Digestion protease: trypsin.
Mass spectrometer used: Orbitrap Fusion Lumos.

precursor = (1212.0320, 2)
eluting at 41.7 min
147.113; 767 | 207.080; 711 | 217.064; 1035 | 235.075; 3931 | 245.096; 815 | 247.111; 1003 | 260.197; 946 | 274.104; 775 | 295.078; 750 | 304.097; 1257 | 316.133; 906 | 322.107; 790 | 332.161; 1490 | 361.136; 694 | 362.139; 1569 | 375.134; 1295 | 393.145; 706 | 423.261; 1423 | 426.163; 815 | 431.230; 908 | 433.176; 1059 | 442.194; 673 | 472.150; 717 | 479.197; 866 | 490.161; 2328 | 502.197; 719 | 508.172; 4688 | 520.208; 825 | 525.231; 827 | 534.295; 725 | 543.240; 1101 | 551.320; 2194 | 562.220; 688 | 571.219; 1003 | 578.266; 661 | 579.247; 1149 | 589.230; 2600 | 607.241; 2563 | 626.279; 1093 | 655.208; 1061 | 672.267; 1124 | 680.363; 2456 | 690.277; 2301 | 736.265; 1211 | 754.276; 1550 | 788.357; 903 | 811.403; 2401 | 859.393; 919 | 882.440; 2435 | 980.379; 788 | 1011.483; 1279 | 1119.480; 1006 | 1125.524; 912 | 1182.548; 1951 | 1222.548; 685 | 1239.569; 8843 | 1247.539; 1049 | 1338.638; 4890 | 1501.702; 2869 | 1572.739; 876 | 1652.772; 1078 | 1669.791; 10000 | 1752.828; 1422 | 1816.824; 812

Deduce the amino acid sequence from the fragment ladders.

Neutral precursor mass: 2422.049 Da, from m/z 1212.0320 at charge 2+.

y ions in order from the C-terminus, measured from water plus a proton (19.018):
y1 147.113: +128.095 = K
y2 260.197: +113.084 = L/I
y3 423.261: +163.064 = Y
y4 551.320: +128.059 = Q
y5 680.363: +129.043 = E
y6 811.403: +131.040 = M
y7 882.440: +71.037 = A
y8 1011.483: +129.043 = E
y9 1125.524: +114.041 = N
y10 1182.548: +57.024 = G
y11 1239.569: +57.021 = G
y12 1338.638: +99.069 = V
y13 1501.702: +163.064 = Y
y14 1572.739: +71.037 = A
y15 1669.791: +97.052 = P
y16 1816.824: +147.033 = M(+15.99)
Step from the final y ion to the whole peptide (MH+): 606.23 = a gap, not read here

With a proton (1.007) as the starting point, the b ladder from the N-terminus reads:
b2 235.075: +234.068 = maybe M(+15.99) + S; order not shown
b3 322.107: +87.032 = S
b4 393.145: +71.038 = A
b5 508.172: +115.027 = D
b6 607.241: +99.069 = V
b7 754.276: +147.035 = M(+15.99)

Result: <234.068>SADVM[Oxidation]PAYVGGNEAMEQYLK, incomplete where a mass is shown. Any L could be I.

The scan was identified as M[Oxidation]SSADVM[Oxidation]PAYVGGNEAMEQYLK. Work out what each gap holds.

234.068 = M[Oxidation]S (calculated 234.067)
Total: 2422.049 Da calculated, 2422.049 Da from the precursor.

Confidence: 99%
Fragment assignments: 147.113 -> y1 | 207.080 -> a2 | 217.064 -> b2-H2O | 235.075 -> b2 | 245.096 -> internal M[Oxidation]P | 247.111 -> internal VM[Oxidation] | 260.197 -> y2 | 274.104 -> internal SAD | 304.097 -> b3-H2O | 316.133 -> internal M[Oxidation]PA | 322.107 -> b3 | 332.161 -> internal PAY | 361.136 -> internal SSAD | 362.139 -> internal DVM[Oxidation] | 375.134 -> b4-H2O | 393.145 -> b4 | 423.261 -> y3 | 431.230 -> internal PAYV | 433.176 -> internal ADVM[Oxidation] | 479.197 -> internal M[Oxidation]PAY | 490.161 -> b5-H2O | 508.172 -> b5 | 534.295 -> y4-NH3 | 543.240 -> b6-CH4SO | 551.320 -> y4 | 579.247 -> a6 | 589.230 -> b6-H2O | 607.241 -> b6 | 680.363 -> y5 | 690.277 -> b7-CH4SO | 736.265 -> b7-H2O | 754.276 -> b7 | 811.403 -> y6 | 882.440 -> y7 | 1011.483 -> y8 | 1125.524 -> y9 | 1182.548 -> y10 | 1222.548 -> y11-NH3 | 1239.569 -> y11 | 1338.638 -> y12 | 1501.702 -> y13 | 1572.739 -> y14 | 1652.772 -> y15-NH3 | 1669.791 -> y15 | 1752.828 -> y16-CH4SO | 1816.824 -> y16